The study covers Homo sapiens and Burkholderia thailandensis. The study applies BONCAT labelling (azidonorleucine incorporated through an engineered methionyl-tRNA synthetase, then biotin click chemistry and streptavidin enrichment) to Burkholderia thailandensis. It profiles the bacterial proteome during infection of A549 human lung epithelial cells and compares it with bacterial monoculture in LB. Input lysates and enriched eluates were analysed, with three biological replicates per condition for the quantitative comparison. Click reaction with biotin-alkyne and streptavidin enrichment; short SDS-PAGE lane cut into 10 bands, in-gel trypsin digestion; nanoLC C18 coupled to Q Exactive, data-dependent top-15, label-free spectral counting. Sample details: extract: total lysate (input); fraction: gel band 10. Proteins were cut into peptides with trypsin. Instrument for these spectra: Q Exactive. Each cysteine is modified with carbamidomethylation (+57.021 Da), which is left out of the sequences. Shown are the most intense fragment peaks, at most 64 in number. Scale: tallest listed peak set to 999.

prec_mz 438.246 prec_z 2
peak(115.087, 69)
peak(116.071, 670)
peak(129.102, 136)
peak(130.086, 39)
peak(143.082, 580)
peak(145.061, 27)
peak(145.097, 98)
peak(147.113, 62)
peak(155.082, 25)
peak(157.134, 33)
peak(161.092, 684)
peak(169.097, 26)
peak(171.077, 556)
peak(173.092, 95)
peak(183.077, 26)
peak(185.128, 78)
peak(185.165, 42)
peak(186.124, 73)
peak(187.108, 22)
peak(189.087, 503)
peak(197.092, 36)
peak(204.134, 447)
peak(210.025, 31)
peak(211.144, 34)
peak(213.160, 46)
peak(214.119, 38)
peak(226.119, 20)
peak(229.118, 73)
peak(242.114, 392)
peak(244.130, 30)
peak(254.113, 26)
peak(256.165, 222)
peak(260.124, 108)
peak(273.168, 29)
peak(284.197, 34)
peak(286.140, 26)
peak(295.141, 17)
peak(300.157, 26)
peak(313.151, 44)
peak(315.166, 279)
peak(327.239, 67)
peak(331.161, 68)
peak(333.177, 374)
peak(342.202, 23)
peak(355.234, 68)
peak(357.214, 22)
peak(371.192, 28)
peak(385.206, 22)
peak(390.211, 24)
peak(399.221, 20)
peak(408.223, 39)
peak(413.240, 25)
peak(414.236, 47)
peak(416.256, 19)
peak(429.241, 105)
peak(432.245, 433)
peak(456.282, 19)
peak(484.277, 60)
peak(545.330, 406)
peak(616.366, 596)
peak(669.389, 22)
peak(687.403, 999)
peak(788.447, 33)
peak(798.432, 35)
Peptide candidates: {"STAALVEGK": 0.99}
PTMs: none
Molecular formula: C37H66N10O14
Calculated monoisotopic mass: 874.4760 Da
Bonds covered: 8 of 8
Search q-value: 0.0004
Measured neutral mass: 874.477 Da
Order not fixed by the main ion series: none
Ions assigned:
y7	687.40
a2	161.09
y6	616.37
int AA	143.08
b2-H2O	171.08
b2	189.09
y2	204.13
y4	432.25
y5	545.33
b3-H2O	242.11
y3	333.18
y3-H2O	315.17
int AAL	256.17
y1-H2O	129.10
b3	260.12
precursor-H2O 2+	429.24
int TA-CO	145.10
int TA	173.09
int AL	185.13
y2-H2O	186.12
int VE	229.12
int AA-CO	115.09
int AALV	355.23
b4	331.16
y1	147.11
y4-H2O	414.24
int LV	213.16
b4-H2O	313.15
int LV-CO	185.17
y1-NH3	130.09
int ALV	284.20
int AL-CO	157.13
y8	788.45
int TAA	244.13
y5 2+	273.17
int VEG	286.14
int TA-H2O	155.08
int ALVE	413.24
int LVE	342.20
y7-H2O	669.39
int TAAL	357.21
y2-NH3	187.11
int TAA-H2O	226.12
int LVEG	399.22